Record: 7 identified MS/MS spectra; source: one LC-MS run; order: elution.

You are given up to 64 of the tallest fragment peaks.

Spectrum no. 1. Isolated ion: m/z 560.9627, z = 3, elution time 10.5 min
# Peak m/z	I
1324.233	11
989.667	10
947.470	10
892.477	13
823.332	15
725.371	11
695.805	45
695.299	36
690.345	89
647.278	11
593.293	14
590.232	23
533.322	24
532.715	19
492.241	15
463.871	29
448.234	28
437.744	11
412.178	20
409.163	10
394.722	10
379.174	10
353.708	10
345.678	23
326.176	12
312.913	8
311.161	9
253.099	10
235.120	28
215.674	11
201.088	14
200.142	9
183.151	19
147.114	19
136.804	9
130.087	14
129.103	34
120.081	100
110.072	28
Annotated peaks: 110.07: H immonium, 129.10: y1-H2O, 130.09: y1-NH3, 147.11: y1, 311.16: b6²⁺, 345.68: y7²⁺, 492.24: y5, 593.29: y6, 690.35: y7, 892.48: b9
Top hit: HKGNSPLASVPTGSSNK (confidence 90%)
Precursor error: +4.3 ppm; Explained intensity: 31%; Bond coverage: 6 of 16; From protein: ATP-dependent RNA helicase MRH4, mitochondrial (MRH4, P53166); Organism: Saccharomyces cerevisiae; Order not shown by the fragments: H1-P6, L7-S9, G13-N16

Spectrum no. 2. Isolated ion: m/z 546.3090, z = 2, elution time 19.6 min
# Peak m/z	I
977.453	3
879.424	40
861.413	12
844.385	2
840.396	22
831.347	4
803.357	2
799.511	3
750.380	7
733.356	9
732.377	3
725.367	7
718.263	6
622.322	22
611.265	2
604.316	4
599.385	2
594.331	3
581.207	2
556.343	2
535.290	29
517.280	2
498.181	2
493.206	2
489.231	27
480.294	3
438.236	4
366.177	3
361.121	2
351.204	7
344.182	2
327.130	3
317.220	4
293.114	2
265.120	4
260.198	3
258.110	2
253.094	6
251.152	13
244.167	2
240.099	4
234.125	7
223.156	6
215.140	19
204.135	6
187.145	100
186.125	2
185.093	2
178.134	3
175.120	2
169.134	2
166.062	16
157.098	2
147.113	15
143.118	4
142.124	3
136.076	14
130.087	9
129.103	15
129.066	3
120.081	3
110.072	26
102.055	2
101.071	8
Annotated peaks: 102.06: E immonium, 129.10: y1-H2O, 130.09: y1-NH3, 136.08: Y immonium, 147.11: y1, 244.17: y2, 265.12: a2, 293.11: b2, 599.39: y6, 799.51: y8
Top hit: YESLGGKLPK (confidence 90%)
Precursor error: +1.1 ppm; Explained intensity: 12%; Bond coverage: 4 of 9; From protein: Mitochondrial inner membrane i-AAA protease supercomplex subunit YME1 (YME1, P32795); Organism: Saccharomyces cerevisiae; Order not shown by the fragments: Y1-E2, S3-L4, G5-L8
Probably co-isolated: IHDMNYGLK (2+, m/z 545.77): 251.15: b2, 260.20: y2, 317.22: y3, 366.18: b3, 594.33: y5, 611.27: b5, 725.37: y6, 831.35: b7, 840.40: y7, 977.45: y8

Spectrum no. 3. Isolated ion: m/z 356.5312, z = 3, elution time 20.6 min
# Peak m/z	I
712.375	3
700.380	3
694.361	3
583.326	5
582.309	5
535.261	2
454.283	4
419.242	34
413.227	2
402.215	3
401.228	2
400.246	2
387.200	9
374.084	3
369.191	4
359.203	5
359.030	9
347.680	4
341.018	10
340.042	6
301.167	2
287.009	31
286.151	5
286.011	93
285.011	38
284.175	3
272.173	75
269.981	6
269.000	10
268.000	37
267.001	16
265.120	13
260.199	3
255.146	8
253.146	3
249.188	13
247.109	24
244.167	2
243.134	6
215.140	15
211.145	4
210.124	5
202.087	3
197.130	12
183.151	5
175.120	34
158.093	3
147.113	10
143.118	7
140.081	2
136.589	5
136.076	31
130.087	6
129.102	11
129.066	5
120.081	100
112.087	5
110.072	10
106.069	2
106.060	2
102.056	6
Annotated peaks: 102.06: a1, 110.07: H immonium, 129.10: y1-H2O, 130.09: y1-NH3, 147.11: y1, 215.14: a2, 243.13: b2, 284.18: y2, 347.68: y6-H2O²⁺, 413.23: y7²⁺, 454.28: y4, 583.33: y5, 694.36: y6-H2O, 712.38: y6
Top hit: EILEEGLHK (confidence 90%)
Precursor error: +5.5 ppm; Explained intensity: 11%; Bond coverage: 6 of 8; From protein: Alanine--glyoxylate aminotransferase 1 (AGX1, P43567); Organism: Saccharomyces cerevisiae; Order not shown by the fragments: E1-I2, G6-L7

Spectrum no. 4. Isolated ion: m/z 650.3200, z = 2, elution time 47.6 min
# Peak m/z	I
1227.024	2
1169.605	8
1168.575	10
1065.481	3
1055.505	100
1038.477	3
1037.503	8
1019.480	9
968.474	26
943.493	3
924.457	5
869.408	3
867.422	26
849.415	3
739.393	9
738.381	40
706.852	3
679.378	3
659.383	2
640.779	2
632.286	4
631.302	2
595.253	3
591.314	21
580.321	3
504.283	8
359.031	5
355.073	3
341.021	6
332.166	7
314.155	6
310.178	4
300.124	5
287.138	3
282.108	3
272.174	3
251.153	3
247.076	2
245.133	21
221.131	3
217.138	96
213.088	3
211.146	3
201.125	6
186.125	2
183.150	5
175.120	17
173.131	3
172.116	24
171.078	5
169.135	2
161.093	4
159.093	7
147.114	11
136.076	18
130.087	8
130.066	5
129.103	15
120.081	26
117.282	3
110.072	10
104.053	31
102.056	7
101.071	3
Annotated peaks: 102.06: E immonium, 104.05: M immonium, 120.08: F immonium, 173.13: int(LS-CO), 175.12: y1, 201.13: int(LS), 217.14: a2, 245.13: b2, 287.14: y2-NH3, 314.16: b3-H2O, 332.17: b3, 504.28: y4, 591.31: y5, 738.38: y6, 849.42: y7-H2O, 867.42: y7, 968.47: y8, 1037.50: y9-H2O, 1038.48: y9-NH3, 1055.51: y9
Top hit: MLSTEFSSLER (confidence 99%)
Precursor error: +6.0 ppm; Explained intensity: 66%; Bond coverage: 7 of 10; From protein: Meiotic sister-chromatid recombination protein 6, mitochondrial (MSC6, Q08818); Organism: Saccharomyces cerevisiae; Order not shown by the fragments: M1-L2, S8-E10

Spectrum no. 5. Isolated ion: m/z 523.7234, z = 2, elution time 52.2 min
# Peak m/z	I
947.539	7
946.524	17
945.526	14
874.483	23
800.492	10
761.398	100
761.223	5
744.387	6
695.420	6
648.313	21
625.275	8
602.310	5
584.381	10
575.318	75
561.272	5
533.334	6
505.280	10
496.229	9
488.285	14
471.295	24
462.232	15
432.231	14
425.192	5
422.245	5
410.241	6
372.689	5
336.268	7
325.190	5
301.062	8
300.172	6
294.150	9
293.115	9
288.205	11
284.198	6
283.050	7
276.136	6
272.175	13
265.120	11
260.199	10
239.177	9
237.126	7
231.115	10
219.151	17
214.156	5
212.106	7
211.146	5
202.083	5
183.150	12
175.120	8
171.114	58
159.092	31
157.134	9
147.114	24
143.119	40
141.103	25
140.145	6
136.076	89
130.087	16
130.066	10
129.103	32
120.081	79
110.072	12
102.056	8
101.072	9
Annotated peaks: 101.07: Q immonium, 102.06: E immonium, 120.08: F immonium, 129.10: y1-H2O, 130.09: y1-NH3, 136.08: Y immonium, 147.11: y1, 231.12: a2, 294.15: y2, 425.19: y3, 432.23: y4-CH4SO, 496.23: y4, 561.27: y5-CH4SO, 625.28: y5
Top hit: [Gln->pyro-Glu]-QFYEAMM[Oxidation]K (confidence 98%)
Precursor error: +7.0 ppm; Explained intensity: 30%; Bond coverage: 5 of 7; From protein: Holocytochrome-c1 synthase (CYT2, Q00873); Organism: Saccharomyces cerevisiae; Order not shown by the fragments: Q1-Y3
Probably co-isolated: VAIWSAERI (2+, m/z 522.80): 171.11: b2, 284.20: b3, 288.21: y2, 488.29: y4, 575.32: y5, 761.40: y6, 874.48: y7, 945.53: y8

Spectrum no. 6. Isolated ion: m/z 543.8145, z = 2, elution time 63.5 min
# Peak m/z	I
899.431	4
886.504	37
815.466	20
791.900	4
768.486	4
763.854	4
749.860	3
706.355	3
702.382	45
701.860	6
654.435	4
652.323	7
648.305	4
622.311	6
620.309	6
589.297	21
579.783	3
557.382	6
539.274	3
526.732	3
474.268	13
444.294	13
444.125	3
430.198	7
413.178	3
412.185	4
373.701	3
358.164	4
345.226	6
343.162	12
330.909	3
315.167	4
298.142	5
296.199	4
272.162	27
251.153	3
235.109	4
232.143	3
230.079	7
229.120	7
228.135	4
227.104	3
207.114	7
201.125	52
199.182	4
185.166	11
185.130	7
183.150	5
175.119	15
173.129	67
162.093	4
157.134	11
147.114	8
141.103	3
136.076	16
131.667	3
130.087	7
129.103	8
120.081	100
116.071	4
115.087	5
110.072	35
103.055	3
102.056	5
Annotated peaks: 102.06: E immonium, 157.13: int(LA-CO), 173.13: a2, 175.12: y1, 185.13: int(LA), 201.13: b2, 229.12: int(LD), 232.14: y2, 272.16: b3, 345.23: y3, 358.16: int(LDE), 474.27: y4, 589.30: y5, 702.38: y6, 815.47: y7, 886.50: y8
Top hit: SLAILDEIGR (confidence 99%)
Precursor error: +5.9 ppm; Explained intensity: 48%; Bond coverage: 8 of 9; From protein: DNA mismatch repair protein MSH1, mitochondrial (MSH1, P25846); Organism: Saccharomyces cerevisiae; Order not shown by the fragments: S1-L2

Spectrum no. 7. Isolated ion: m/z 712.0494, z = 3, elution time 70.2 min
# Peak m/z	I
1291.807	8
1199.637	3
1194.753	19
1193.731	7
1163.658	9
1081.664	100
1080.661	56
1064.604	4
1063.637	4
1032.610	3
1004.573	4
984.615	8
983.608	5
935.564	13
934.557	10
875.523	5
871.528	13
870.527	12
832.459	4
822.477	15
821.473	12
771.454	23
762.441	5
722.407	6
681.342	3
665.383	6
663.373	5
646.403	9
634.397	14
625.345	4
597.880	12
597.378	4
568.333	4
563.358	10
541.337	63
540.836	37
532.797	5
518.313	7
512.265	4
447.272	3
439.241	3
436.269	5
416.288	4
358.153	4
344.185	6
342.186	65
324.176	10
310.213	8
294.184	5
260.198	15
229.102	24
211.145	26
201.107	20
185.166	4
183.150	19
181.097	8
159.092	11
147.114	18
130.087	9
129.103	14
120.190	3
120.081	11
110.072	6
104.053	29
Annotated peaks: 110.07: H immonium, 120.08: F immonium, 159.09: W immonium, 358.15: b3, 663.37: y5, 722.41: b7-H2O, 762.44: y6, 832.46: y14²⁺, 875.52: y7, 1004.57: y8
Top hit: WGNILGVNEFEIVTHHLR (confidence 90%)
Precursor error: +6.7 ppm; Explained intensity: 7%; Bond coverage: 6 of 17; From protein: Mitochondrial metal transporter 1 (MMT1, Q03218); Organism: Saccharomyces cerevisiae; Order not shown by the fragments: W1-N3, L5-F10, T14-R18

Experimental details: The sample under study is from Saccharomyces cerevisiae. Sample details: material: mitochondria; genotype: fmp40 deletion; method: Orbitrap Exploris 480, DDA positive mode. The proteins had been digested by trypsin. Note that fragmentation was by HCD.